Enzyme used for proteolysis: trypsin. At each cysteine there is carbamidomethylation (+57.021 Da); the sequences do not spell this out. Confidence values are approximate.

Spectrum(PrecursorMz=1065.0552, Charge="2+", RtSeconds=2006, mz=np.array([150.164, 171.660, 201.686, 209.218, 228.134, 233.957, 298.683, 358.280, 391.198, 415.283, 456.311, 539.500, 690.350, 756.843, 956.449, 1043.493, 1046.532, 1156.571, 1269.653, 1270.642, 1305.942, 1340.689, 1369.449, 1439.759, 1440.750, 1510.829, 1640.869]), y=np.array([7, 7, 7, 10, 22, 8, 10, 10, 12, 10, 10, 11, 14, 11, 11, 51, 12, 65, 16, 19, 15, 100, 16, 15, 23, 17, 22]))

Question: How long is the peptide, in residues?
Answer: Its length is 19 residues.

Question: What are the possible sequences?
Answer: {"LNYVEAVALISAHIMEEAR": 0.99}

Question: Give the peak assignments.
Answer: y12 = 1340.689, y10 = 1156.571, y9 = 1043.493, y13 isotope = 1440.750, b2 = 228.134, y11 = 1269.653, y13 = 1439.759, b6 = 690.350, b3 = 391.198, y8 = 956.449

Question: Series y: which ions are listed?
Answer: y8, y9, y10, y11, y12 and y13.

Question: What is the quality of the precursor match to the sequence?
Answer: Expected m/z 1065.0566; deviation -1.3 ppm.